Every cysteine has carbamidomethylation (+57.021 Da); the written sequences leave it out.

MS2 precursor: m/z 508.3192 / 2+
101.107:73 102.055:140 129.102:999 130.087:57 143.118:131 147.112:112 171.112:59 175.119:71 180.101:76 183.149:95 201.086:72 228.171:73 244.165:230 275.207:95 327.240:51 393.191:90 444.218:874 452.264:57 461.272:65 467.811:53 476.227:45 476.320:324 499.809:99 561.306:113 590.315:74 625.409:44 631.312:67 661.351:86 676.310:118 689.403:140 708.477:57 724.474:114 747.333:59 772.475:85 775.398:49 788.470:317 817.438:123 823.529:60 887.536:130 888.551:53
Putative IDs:
  KVVKGM(+15.99)LPK, 0.99
Theoretical neutral mass: 1014.6260 Da | Intensity explained: 53% | Bond coverage: 6 of 8 | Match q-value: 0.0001 | Observed mass: 1014.624 Da | Residues the ladder does not order: G5-L7
Fragment annotation: 101.107: a1+; 129.102: y1-H2O+; 130.087: y1-NH3+; 147.112: y1+; 228.171: b2+; 244.165: y2+; 327.240: b3+; 476.320: precursor-CH4SO++; 499.809: precursor-NH3++; 561.306: y5+; 689.403: y6+; 708.477: b7-CH4SO+; 724.474: y7-CH4SO+; 772.475: b7+; 788.470: y7+; 887.536: y8+

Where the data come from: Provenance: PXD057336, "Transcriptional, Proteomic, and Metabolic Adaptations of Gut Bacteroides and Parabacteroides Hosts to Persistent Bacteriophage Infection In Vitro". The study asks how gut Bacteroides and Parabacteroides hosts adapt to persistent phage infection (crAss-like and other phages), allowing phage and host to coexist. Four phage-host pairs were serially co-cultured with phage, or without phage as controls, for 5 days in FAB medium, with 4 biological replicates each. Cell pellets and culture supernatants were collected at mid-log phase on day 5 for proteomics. The sample was digested using trypsin. The measurements used Orbitrap Exploris 480 as the mass spectrometer and HCD for fragmentation.